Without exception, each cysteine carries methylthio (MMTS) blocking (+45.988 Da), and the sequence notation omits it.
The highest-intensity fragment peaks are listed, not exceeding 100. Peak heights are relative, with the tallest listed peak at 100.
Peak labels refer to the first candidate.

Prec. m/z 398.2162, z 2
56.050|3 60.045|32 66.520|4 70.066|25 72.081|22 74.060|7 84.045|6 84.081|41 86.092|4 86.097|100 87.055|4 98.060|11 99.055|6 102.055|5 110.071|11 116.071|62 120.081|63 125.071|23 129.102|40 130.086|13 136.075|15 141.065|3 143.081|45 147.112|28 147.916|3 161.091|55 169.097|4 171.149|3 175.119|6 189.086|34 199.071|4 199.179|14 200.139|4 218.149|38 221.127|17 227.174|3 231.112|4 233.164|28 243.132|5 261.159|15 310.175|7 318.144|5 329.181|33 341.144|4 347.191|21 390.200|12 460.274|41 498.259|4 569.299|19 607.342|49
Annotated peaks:
m/z 60.045: a1
m/z 74.060: imm T
m/z 84.045: imm E-H2O
m/z 84.081: imm K-NH3
m/z 86.097: imm L/I
m/z 102.055: imm E
m/z 120.081: imm F
m/z 129.102: y1-H2O
m/z 130.086: y1-NH3
m/z 147.112: y1
m/z 161.091: a2
m/z 189.086: b2
m/z 200.139: y2-H2O
m/z 218.149: y2
m/z 233.164: internal-FI-CO
m/z 243.132: internal-IE
m/z 261.159: internal-FI
m/z 318.144: b3-H2O
m/z 329.181: y3-H2O
m/z 347.191: y3
m/z 390.200: internal-FIE
m/z 460.274: y4
m/z 607.342: y5
Proposed peptide: STFIEAK
Estimated confidence: 99%
Precursor error: +0.5 ppm | Backbone bonds with an ion: 5 of 6 | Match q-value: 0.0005 | Taxon: Saccharomyces cerevisiae | Stretches of unproven order: S1-T2

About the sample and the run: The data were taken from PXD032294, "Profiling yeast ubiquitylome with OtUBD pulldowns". The analysed material came from Saccharomyces cerevisiae. Sample details: material: whole cell lysate, affinity pulldown eluate; medium: YPD; time: mid-exponential phase. Proteins were digested with trypsin. The experiment used Q Exactive as its mass spectrometer.